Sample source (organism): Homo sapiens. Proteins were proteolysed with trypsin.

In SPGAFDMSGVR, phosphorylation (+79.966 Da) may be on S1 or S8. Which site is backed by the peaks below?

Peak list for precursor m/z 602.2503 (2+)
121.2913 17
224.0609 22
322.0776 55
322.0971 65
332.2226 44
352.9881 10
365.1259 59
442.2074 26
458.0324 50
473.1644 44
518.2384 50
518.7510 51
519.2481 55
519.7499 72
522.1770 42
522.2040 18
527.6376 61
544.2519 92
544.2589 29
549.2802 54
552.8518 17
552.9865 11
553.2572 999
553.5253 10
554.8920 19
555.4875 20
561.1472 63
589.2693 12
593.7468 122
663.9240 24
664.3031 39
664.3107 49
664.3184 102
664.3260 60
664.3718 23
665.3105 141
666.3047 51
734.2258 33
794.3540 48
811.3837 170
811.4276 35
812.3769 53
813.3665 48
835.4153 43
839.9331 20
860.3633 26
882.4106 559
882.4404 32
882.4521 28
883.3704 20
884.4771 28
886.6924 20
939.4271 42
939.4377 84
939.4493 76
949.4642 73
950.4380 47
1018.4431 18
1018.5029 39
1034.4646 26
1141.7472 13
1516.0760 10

With the modification on S1 there is a fit to y7 at 811.3837, y8 at 882.4106 and y9 at 939.4377; with it on S8 there is not. Answer: S1 (S(+79.97)PGAFDMSGVR).

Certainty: confident
Fragment ions:
322.0776: b3
442.2074: b5-98
518.7510: y10^2
519.2481: y10^2 13C
522.1770: b5-18
549.2802: y5
553.2572: precursor-98^2
664.3107: y6
794.3540: y7-17
811.3837: y7
882.4106: y8
939.4377: y9